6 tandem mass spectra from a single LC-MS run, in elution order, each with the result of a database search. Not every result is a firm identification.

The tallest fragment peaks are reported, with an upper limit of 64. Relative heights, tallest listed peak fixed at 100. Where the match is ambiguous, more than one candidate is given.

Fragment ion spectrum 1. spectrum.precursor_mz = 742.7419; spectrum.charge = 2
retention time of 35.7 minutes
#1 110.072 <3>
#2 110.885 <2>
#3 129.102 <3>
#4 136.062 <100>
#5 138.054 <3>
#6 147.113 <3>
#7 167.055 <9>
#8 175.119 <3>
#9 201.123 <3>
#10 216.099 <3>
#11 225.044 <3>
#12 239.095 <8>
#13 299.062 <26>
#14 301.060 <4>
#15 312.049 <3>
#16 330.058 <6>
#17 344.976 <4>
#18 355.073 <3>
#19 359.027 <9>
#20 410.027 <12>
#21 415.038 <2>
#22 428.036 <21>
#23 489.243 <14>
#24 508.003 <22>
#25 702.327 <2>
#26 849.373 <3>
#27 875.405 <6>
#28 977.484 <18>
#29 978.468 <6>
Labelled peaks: no assignments
Suggested sequence: no reliable match

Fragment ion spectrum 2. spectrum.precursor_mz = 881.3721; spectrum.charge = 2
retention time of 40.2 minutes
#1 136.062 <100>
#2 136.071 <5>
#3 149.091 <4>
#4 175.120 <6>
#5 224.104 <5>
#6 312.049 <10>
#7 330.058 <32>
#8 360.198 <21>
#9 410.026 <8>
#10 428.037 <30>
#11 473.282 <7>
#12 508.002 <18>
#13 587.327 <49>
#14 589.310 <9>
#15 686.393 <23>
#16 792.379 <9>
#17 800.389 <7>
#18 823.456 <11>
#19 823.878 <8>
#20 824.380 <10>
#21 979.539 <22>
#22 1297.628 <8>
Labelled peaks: no assignments
Suggested sequence: no peptide assigned

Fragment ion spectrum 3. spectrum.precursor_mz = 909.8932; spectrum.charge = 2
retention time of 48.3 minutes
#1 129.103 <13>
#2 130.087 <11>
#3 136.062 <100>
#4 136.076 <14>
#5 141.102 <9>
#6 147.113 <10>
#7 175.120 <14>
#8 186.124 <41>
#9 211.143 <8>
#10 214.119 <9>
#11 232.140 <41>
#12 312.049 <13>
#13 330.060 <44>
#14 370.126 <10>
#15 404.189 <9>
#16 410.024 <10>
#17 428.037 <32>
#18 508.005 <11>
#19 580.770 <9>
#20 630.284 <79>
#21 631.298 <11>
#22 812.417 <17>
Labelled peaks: no assignments
Suggested sequence: unidentified

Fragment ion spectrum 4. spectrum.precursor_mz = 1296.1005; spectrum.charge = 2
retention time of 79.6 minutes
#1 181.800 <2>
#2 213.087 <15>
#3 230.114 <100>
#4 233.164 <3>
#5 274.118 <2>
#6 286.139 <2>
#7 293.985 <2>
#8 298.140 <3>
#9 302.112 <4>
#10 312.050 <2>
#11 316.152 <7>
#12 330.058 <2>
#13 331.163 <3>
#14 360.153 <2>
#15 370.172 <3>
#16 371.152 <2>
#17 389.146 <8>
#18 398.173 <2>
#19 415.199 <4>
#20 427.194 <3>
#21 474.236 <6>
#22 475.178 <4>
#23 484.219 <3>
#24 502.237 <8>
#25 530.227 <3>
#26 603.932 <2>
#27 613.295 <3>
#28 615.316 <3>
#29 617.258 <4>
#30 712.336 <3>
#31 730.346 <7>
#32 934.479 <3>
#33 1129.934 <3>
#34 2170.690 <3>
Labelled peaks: no assignments
Suggested sequence: none found

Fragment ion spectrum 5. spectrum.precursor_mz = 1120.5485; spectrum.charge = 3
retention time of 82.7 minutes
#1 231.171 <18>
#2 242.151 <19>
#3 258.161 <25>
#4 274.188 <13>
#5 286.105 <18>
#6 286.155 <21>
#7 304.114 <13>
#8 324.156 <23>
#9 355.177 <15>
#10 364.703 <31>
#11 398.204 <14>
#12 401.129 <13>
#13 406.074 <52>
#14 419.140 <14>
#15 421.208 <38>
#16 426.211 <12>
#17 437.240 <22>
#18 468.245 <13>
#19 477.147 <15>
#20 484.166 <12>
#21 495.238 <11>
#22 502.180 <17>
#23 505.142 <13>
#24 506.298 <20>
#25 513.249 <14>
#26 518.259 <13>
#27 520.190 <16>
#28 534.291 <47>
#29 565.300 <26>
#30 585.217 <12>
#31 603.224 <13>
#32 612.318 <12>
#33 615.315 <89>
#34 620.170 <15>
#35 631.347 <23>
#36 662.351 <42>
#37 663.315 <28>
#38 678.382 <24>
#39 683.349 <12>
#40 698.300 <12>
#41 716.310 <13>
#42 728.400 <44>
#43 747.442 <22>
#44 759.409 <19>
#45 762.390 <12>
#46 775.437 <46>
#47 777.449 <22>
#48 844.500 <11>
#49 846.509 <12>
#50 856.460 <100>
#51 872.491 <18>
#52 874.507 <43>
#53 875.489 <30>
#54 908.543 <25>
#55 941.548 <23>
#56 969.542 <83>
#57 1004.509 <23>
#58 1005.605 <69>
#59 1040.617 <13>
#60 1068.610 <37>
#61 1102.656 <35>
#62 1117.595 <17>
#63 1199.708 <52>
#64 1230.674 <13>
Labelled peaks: y2 at 231.17, a2 at 258.16, b2 at 286.16, b3-H3PO4 at 355.18, b4-H3PO4 at 426.21, b5-H3PO4 at 513.25, b6-H3PO4 at 612.32, b7-H3PO4 at 683.35, y8 at 908.54, y9 at 1005.61, y10 at 1102.66, y11 at 1199.71
Suggested sequence: WVS(ph)ASVASGSSSAGITTDSDTLPPPPPEIQLVL
Est. probability: 0.25
Alternatives: WVSAS(ph)VASGSSSAGITTDSDTLPPPPPEIQLVL (prob. 0.15); WVSASVASGSSSAGITTDS(ph)DTLPPPPPEIQLVL (prob. 0.10); WVSASVASGSSS(ph)AGITTDSDTLPPPPPEIQLVL (prob. 0.10)

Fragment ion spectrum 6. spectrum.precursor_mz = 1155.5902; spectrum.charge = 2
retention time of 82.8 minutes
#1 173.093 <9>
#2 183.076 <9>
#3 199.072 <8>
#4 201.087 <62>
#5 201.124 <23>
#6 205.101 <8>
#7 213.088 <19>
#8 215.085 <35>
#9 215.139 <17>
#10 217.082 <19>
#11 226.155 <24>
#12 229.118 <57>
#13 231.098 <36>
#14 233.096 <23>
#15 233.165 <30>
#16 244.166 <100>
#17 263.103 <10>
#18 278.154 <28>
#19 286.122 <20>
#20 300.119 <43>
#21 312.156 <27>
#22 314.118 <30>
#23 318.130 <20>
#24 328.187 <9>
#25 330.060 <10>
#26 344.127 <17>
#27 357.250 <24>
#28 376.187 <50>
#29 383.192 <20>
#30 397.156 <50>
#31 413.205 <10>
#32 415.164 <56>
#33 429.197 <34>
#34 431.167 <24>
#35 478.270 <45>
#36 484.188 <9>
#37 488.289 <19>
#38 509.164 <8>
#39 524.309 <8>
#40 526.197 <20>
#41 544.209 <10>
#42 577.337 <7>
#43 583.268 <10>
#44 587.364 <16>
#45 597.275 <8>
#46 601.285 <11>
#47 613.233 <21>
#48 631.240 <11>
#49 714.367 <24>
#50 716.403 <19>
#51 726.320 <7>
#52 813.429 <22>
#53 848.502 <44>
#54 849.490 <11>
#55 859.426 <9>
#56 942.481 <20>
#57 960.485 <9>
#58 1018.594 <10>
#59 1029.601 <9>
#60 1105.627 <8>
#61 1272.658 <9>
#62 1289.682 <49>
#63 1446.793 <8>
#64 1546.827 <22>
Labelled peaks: no assignments
Suggested sequence: unassigned

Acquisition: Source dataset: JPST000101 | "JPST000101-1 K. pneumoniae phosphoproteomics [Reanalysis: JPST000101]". Sample source (organism): Klebsiella pneumoniae. The sample: extract: phosphopeptide enrichment. Protease used: trypsin. The mass spectrometer used for acquisition was TripleTOF 5600.